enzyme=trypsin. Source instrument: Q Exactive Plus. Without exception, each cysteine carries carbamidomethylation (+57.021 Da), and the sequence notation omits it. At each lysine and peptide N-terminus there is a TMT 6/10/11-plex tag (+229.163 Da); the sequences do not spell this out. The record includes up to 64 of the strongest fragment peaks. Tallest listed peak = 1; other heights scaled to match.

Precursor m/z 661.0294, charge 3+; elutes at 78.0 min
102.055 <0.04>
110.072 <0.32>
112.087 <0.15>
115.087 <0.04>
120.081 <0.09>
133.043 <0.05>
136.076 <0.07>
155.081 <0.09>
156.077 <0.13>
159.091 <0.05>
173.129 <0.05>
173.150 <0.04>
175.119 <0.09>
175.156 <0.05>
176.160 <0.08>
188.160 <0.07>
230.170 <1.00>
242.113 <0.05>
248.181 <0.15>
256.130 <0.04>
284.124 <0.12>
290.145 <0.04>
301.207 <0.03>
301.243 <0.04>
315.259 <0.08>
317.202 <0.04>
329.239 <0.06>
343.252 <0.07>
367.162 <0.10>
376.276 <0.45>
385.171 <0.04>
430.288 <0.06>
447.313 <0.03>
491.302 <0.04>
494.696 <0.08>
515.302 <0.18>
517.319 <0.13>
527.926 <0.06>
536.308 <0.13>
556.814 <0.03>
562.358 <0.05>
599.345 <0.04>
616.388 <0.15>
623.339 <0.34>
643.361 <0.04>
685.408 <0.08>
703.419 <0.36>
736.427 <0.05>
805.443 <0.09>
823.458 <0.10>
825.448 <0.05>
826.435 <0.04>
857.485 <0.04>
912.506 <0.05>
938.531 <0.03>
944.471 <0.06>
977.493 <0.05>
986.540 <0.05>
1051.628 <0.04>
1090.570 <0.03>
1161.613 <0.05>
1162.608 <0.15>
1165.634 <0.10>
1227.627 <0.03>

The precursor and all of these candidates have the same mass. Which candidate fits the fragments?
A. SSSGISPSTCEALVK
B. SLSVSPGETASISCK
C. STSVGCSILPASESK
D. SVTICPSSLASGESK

B
Matched b and y ions by option: 2 for A, 12 for B, 2 for C and 3 for D.

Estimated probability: 0.99
Annotation: y1 = 376.276; y2 = 536.308; y3 = 623.339; y4 = 736.427; y5 = 823.458; b1 = 317.202; b2 = 430.288; b3 = 517.319; b4 = 616.388; b5 = 703.419; b7 = 857.485; b8 = 986.540; y5-H2O = 805.443; b5-H2O = 685.408; b11-H2O = 1227.627; int(SPG) = 242.113; int(PGE) = 284.124; int(PGET) = 385.171; imm(E) = 102.055; imm(C(cam)) = 133.043; tag ion = 230.170